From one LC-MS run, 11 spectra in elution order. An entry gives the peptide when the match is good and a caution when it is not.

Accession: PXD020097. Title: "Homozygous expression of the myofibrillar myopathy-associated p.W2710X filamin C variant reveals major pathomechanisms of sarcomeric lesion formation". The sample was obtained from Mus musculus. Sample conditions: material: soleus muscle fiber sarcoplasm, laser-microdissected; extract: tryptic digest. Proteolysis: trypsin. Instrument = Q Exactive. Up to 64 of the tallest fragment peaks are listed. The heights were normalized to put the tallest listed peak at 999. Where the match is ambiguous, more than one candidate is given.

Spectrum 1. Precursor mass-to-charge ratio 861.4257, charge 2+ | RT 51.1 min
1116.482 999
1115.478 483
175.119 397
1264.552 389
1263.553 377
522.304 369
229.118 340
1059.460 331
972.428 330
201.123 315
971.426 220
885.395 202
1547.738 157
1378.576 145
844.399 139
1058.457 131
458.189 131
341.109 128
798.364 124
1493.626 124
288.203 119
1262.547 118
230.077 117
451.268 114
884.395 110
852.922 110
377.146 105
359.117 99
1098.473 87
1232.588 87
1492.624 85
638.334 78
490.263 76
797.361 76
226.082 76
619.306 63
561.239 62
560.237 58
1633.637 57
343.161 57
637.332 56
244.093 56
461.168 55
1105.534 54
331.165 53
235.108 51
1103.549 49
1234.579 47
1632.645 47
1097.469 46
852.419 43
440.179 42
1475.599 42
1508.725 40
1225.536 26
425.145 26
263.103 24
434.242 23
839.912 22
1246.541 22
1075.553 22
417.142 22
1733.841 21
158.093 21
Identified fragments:
* 175.119 = y1 +R
* 490.263 = y4 +VTD
* 619.306 = y5 +E
* 1225.536 = y10
* 1508.725 = y13 +IGI
* 1103.549 = b9
* 1232.588 = b10 +E
* 1547.738 = b13 +VTD
* 158.093 = y1-17
* 1075.553 = a9
* 852.419 = p-18^2
* 852.922 = p-17^2
Likeliest peptide: [Carbamidomethyl]-RIGIFSENEEVTDR 35%

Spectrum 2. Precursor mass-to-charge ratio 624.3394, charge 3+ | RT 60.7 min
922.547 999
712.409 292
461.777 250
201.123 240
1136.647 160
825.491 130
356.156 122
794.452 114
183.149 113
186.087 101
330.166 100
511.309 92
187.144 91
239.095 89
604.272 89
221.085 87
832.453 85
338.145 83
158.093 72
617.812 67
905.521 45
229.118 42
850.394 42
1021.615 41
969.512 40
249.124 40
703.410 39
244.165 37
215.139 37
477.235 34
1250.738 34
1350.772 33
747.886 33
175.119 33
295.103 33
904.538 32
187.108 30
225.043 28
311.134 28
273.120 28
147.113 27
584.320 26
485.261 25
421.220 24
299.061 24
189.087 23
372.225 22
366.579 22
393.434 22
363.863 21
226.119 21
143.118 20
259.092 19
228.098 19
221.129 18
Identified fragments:
* 147.113 = y1 +K
* 244.165 = y2 +P
* 712.409 = y7
* 825.491 = y8 +I
* 922.547 = y9 +P
* 461.777 = y9^2
* 1021.615 = y10 +V
* 511.309 = y10^2
* 1136.647 = y11 +D
* 1350.772 = y13 +TI
* 186.087 = b2 +[Carbamidomethyl]-AG
* 273.120 = b3 +S
* 850.394 = b8
* 904.538 = y9-18
* 905.521 = y9-17
* 356.156 = b4-18
* 604.272 = b6-18
* 158.093 = a2
* 187.144 = int(TI-28)
* 189.087 = int(ST)
* 201.123 = int(IS)
* 215.139 = int(TI)
* 221.129 = int(TF-28)
* 229.118 = int(ID)
* 249.124 = int(TF)
* 330.166 = int(TID)
* 477.235 = int(FTID)
Likeliest peptide: [Carbamidomethyl]-AGSTFTIDVPISGRPAPK 70%

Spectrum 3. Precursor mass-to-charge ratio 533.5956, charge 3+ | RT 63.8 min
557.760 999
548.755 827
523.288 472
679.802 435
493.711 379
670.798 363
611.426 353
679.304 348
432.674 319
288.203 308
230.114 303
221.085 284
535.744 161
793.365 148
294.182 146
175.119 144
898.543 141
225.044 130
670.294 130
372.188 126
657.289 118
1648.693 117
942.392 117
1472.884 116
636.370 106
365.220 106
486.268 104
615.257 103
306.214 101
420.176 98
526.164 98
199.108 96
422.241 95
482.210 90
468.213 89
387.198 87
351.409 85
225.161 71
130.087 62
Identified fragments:
* 294.182 = y2 +FK
* 365.220 = y3 +A
* 422.241 = y4 +G
* 523.288 = y5 +T
* 636.370 = y6 +I
* 557.760 = y10^2
* 679.304 = y13^2 +GAD
* 432.674 = b8^2
* 482.210 = b9^2 +V
* 130.087 = y1-17
* 548.755 = y10-18^2
* 670.294 = y13-18^2
* 225.161 = b2-17
* 230.114 = int(TGA)
* 372.188 = int(KGAD)
* 679.802 = y13^2 isotope
Likeliest peptide: LKGADPEDVITGAFK + a calcium ion in place of two protons (+37.947 Da) (site open) 90%

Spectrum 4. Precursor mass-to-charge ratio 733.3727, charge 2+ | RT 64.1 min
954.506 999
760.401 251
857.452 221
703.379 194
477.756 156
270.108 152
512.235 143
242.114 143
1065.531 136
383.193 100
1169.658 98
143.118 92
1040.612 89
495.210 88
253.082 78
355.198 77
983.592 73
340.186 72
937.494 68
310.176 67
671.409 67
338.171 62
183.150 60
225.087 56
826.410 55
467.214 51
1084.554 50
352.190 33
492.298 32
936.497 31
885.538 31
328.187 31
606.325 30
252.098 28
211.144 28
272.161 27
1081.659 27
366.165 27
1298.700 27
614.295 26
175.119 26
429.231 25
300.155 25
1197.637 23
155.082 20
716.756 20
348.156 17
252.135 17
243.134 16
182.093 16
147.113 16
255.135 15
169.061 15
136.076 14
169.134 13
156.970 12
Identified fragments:
* 147.113 = y1 +K
* 606.325 = y5
* 703.379 = y6 +P
* 352.190 = y6^2
* 760.401 = y7 +G
* 857.452 = y8 +P
* 429.231 = y8^2
* 954.506 = y9 +P
* 477.756 = y9^2
* 270.108 = b2 +[Carbamidomethyl]-DP
* 383.193 = b3 +I
* 512.235 = b4 +E
* 936.497 = y9-18
* 1065.531 = y10-18
* 252.098 = b2-18
* 242.114 = a2
* 355.198 = a3
* 155.082 = int(PG)
* 183.150 = int(PI-28)
* 211.144 = int(PI)
* 243.134 = int(IE)
* 252.135 = int(PPG)
* 340.186 = int(PIE)
Likeliest peptide: [Carbamidomethyl]-DPIEPPGPPTNFK 65%; alternatively D[Carbamidomethyl]PIEPPGPPTNFK 5%

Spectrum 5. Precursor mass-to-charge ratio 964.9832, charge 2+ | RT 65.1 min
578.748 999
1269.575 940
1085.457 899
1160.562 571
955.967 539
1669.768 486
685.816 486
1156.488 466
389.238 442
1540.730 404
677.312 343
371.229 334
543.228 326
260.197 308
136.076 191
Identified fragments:
* 260.197 = y2 +LK
* 389.238 = y3 +E
* 1085.457 = b8
* 543.228 = b8^2
* 1156.488 = b9 +A
* 578.748 = b9^2
* 1269.575 = b10 +I
* 685.816 = b11^2 +T
* 1540.730 = b13 +AV
* 1669.768 = b14 +E
* 371.229 = y3-18
* 955.967 = p-18^2
* 136.076 = imm. Y
Likeliest peptide: [Carbamidomethyl]-RTEEGYYEAITAVELK 10%; alternatively RTEEGYYE[Carbamidomethyl]AITAVELK 5%; alternatively RTEE[Carbamidomethyl]GYYEAITAVELK 5%; alternatively RTE[Carbamidomethyl]EGYYEAITAVELK 5%

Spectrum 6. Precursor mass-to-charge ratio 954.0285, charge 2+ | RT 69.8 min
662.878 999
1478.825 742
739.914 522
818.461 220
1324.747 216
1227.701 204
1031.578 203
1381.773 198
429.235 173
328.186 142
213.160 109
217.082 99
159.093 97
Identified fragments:
* 818.461 = y7
* 1031.578 = y9 +NV
* 1227.701 = y11 +PV
* 1324.747 = y12 +P
* 662.878 = y12^2
* 1381.773 = y13 +G
* 1478.825 = y14 +P
* 739.914 = y14^2
* 213.160 = b2 +VL
* 328.186 = b3 +D
* 429.235 = b4 +T
* 217.082 = int(DT)
Likeliest peptide: VLDTPGPPVNVTVK[Formyl]EVSK 35%

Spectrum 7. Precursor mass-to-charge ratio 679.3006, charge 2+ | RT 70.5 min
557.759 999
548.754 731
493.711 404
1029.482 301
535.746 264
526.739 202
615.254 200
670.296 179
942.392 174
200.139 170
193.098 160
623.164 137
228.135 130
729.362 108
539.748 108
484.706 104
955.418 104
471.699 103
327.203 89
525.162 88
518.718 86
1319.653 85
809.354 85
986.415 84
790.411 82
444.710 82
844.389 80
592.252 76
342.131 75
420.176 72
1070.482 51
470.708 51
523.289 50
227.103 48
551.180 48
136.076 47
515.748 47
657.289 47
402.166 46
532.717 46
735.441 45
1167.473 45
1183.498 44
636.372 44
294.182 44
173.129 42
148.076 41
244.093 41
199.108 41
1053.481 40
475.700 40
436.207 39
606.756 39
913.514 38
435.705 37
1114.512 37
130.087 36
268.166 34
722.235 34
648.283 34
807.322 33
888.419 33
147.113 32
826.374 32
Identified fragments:
* 147.113 = y1 +K
* 294.182 = y2 +F
* 523.289 = y5 +TGA
* 636.372 = y6 +I
* 735.441 = y7 +V
* 888.419 = y8 +D[Cation:Ca]
* 444.710 = y8^2
* 1114.512 = y10 +PE
* 557.759 = y10^2
* 244.093 = b3 +GAD
* 623.164 = b6 +PED[Cation:Ca]
* 722.235 = b7 +V
* 130.087 = y1-17
* 435.705 = y8-18^2
* 548.754 = y10-18^2
* 606.756 = y11-17^2
* 670.296 = p-18^2
* 342.131 = int(DPE)
* 436.207 = y8-18^2 isotope
Likeliest peptide: GADPEDVITGAFK + a calcium ion in place of two protons (+37.947 Da) (site open) 90%

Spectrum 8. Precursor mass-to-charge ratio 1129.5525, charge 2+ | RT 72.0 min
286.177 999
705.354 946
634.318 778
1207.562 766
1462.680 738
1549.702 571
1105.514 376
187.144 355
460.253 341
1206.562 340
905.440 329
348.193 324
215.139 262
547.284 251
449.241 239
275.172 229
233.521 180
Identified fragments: none
Likeliest peptide: no confident match

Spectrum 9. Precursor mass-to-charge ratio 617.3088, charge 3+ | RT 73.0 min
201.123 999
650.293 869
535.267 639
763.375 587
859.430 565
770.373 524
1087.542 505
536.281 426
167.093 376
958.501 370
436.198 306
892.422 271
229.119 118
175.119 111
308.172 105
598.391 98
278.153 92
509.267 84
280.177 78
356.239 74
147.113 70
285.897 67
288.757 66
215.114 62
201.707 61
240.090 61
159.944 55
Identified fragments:
* 175.119 = y1 +R
* 436.198 = y3 +TC[Carbamidomethyl]
* 535.267 = y4 +V
* 650.293 = y5 +D
* 763.375 = y6 +L
* 892.422 = y7 +E
* 229.119 = b2 +DI
* 536.281 = b4 +LH[Carbamidomethyl]
* 859.430 = b7 +PPE
* 958.501 = b8 +V
* 1087.542 = b9 +E
* 201.123 = a2
* 280.177 = int(LH[Carbamidomethyl]-28)
* 308.172 = int(LH[Carbamidomethyl])
Likeliest peptide: DILH[Carbamidomethyl]PPEVELDVTC[Carbamidomethyl]R 65%; alternatively [Carbamidomethyl]-DILHPPEVELDVTC[Carbamidomethyl]R 5%

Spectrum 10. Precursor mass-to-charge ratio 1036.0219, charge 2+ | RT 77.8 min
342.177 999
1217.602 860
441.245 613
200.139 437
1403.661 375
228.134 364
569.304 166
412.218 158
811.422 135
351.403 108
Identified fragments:
* 1217.602 = y11
* 1403.661 = y13 +GE
* 228.134 = b2 +[Carbamidomethyl]-AV
* 342.177 = b3 +N
* 441.245 = b4 +V
* 569.304 = b6 +AG
* 200.139 = a2
Likeliest peptide: [Carbamidomethyl]-AVNVAGVGEPGEVTDVIEMK 40%

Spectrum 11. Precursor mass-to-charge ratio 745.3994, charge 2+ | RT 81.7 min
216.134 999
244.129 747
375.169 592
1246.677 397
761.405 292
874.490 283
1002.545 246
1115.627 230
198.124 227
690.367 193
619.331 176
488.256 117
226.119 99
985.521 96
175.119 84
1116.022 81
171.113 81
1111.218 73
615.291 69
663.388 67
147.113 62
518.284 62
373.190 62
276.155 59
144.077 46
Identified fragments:
* 147.113 = y1 +K
* 276.155 = y2 +E
* 518.284 = y4 +EL
* 619.331 = y5 +T
* 690.367 = y6 +A
* 761.405 = y7 +A
* 874.490 = y8 +I
* 1002.545 = y9 +Q
* 1115.627 = y10 +L
* 1246.677 = y11 +M
* 244.129 = b2 +[Carbamidomethyl]-SV
* 375.169 = b3 +M
* 488.256 = b4 +L
* 985.521 = y9-17
* 226.119 = b2-18
* 216.134 = a2
* 373.190 = int(MLQ)
Likeliest peptide: [Carbamidomethyl]-SVMLQIAATELEK 70%